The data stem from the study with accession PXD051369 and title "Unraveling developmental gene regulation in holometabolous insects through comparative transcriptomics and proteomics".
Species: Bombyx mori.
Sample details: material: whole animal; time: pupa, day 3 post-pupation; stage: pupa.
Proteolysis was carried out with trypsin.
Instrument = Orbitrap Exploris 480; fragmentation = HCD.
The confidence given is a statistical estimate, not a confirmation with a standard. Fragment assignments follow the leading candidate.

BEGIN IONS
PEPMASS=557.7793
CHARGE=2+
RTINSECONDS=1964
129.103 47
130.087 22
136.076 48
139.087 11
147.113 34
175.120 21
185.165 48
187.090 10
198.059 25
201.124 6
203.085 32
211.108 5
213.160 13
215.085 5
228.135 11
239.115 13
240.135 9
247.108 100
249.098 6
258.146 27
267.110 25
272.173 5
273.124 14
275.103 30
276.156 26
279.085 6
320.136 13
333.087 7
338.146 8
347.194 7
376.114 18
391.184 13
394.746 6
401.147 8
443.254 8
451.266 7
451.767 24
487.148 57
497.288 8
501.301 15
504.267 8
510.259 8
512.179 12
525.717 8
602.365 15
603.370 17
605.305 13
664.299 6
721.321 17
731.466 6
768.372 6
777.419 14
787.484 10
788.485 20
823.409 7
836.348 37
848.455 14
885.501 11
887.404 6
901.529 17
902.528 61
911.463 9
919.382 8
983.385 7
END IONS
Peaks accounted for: 136.076 [imm. Y] | 129.103 [y1-H2O] | 147.113 [y1] | 258.146 [y2-H2O] | 276.156 [y2] | 267.110 [b2] | 130.087 [y1-NH3] | 848.455 [y8] | 777.419 [y7] | 605.305 [b6] | 239.115 [a2] | 320.136 [b3-H2O] | 510.259 [y4] | 338.146 [b3] | 347.194 [y3] | 768.372 [b7] | 249.098 [b2-H2O]
Candidates:
#1 HEAPGIYAEK (99%)
Calculated mass: 1113.5455 Da
Intensity explained: 29%
Bonds covered: 6 of 9
Species: Bombyx mori
Apparently also in the isolation window: MM(ox)DGC(cam)LDEK, 2+, precursor 557.71. Ions: 279.085 [b2] | 391.184 [y3] | 504.267 [y4] | 664.299 [y5] | 721.321 [y6] | 836.348 [y7] | 983.385 [y8]